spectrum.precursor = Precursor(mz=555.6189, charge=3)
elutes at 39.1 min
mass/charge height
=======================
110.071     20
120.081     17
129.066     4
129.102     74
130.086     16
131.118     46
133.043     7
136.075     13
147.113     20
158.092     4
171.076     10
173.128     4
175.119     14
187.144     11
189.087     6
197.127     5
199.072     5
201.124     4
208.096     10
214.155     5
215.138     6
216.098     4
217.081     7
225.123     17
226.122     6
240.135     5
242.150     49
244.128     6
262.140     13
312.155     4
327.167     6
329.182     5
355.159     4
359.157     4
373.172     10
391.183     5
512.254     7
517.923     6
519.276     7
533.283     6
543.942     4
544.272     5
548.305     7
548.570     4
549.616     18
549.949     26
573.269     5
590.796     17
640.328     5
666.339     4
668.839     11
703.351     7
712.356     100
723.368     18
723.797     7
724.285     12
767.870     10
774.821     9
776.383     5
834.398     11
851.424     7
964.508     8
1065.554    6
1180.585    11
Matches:
1. LQSGVN(+0.98)TLQGFKEDK, 99%
Mods: deamidation on N6
Formula: C72H117N19O26
Calculated monoisotopic mass: 1663.8417 Da
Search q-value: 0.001
Taxon: Homo sapiens
Measured neutral mass: 1663.835 Da
Order not fixed by the main ion series: none
Explained peaks:
immonium F	120.08
y1-H2O	129.10
y1-NH3	130.09
y1	147.11
TL-CO internal	187.14
N(+0.98)T-CO internal	189.09
TL-H2O internal	197.13
N(+0.98)T-H2O internal	199.07
a2	214.16
TL internal	215.14
QS internal	216.10
N(+0.98)T internal	217.08
b2-NH3	225.12
b2	242.15
y2-H2O	244.13
y2	262.14
b3-NH3	312.16
b3	329.18
SGVN(+0.98) internal	359.16
y3-H2O	373.17
y3	391.18
y14+++	517.92
y4	519.28
y9++	533.28
parent-H2O+++	549.62
parent-NH3+++	549.95
y10++	590.80
y11++	640.33
y5	666.34
y12++	668.84
y13-H2O++	703.35
y13++	712.36
y6	723.37
y14-NH3++	767.87
y14++	776.38
y7-NH3	834.40
y7	851.42
y8	964.51
y9	1065.55
y10	1180.59

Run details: Source organism: Homo sapiens. Sample conditions: strain: Expi293F; material: purified recombinant PBAF complex bound to acetylated nucleosome; treatment: DSS cross-linking with ADP-BeF3. Enzyme: trypsin. The instrument was Q Exactive, and the fragmentation method was HCD.